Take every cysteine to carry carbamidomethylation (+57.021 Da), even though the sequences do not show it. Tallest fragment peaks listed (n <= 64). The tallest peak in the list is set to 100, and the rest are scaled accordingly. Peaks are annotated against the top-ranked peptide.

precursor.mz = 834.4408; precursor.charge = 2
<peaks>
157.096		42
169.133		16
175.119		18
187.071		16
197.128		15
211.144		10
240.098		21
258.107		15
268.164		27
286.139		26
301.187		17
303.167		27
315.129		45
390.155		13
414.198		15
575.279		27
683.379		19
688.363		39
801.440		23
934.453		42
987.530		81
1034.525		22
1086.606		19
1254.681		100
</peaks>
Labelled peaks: 575.279 is y5, 688.363 is y6 +L, 801.440 is y7 +L, 987.530 is y8 +W, 1086.606 is y9 +V, 1254.681 is y11 +PA, 157.096 is b2 +VG, 286.139 is b3 +E, 414.198 is b4 +Q, 187.071 is GE internal, 240.098 is EQ-H2O internal, 258.107 is EQ internal, 268.164 is PAV internal, 315.129 is GEQ internal
Assignment: VGEQPAVWLLDQQGK - 99%
PTMs: none
Theoretical neutral mass: 1666.8679 Da
Intensity explained: 71%
Backbone bonds with an ion: 8 of 14
From protein: Probable Resistance-Nodulation-Cell Division (RND) efflux membrane fusion protein (PA0156, Q9I6X6)
Position in protein: 304-318
Measured neutral mass: 1666.867 Da
Residues the ladder does not order: V1-G2, P5-A6, D11-K15

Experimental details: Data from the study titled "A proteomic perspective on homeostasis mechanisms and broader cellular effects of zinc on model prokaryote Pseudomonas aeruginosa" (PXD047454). The sample was prepared from Pseudomonas aeruginosa PAO1. Sample details: material: cells; medium: M9 minimal medium; time: 16 h (mid-log phase). Protein digestion was performed with trypsin. The spectra were recorded on Q Exactive.